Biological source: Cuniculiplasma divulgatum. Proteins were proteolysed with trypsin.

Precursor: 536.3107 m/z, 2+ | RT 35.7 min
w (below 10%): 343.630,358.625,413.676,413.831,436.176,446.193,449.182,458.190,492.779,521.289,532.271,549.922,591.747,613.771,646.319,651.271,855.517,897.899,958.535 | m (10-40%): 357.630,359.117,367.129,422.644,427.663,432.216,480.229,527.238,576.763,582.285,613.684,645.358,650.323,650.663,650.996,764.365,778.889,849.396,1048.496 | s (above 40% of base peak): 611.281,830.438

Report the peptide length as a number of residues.
The peptide has 9 residues.

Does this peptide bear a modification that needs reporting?
No, nothing to report.

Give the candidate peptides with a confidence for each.
LKGQIEEVR
Confidence in the match: 99%
Could also be: none

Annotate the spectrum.
532.27 (y4) | 645.36 (y5) | 830.44 (y7) | 958.54 (y8)

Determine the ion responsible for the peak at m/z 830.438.
The annotation at m/z 830.438 is y7, which stands for the last 7 residues (GQIEEVR), charge 1+.